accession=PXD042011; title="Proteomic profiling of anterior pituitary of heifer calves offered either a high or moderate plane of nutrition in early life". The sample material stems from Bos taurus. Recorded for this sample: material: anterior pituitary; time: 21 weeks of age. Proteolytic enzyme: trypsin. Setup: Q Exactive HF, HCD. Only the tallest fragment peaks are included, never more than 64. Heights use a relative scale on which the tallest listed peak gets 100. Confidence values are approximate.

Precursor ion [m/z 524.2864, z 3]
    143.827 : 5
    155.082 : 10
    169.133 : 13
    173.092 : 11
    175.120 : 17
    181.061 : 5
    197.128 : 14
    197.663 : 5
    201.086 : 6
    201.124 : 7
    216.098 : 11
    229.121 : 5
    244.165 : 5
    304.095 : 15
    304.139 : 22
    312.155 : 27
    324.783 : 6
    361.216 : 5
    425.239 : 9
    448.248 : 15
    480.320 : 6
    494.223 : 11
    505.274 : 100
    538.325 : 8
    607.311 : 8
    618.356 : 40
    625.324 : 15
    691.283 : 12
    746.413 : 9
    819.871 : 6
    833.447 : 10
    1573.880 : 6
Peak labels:
175.120 y1
361.216 y3
448.248 y4
505.274 y5
618.356 y6
746.413 y7
833.447 y8
425.239 y12(3+)
201.086 b2
625.324 b6
494.223 b5-H2O
607.311 b6-H2O
173.092 a2
169.133 internal PV-CO
197.128 internal PV
201.124 internal LS
216.098 internal SQ
312.155 internal PVD
538.325 internal PVDLL
Peptide call: EAPVDLLSQIGSSVR (prob. 0.99)
Elemental formula: C67H115N19O24
Theoretical neutral mass: 1569.8362 Da
Error: +0.7 ppm
Explained intensity: 76%
Bond coverage: 10 of 14
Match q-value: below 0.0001
Measured neutral mass: 1569.837 Da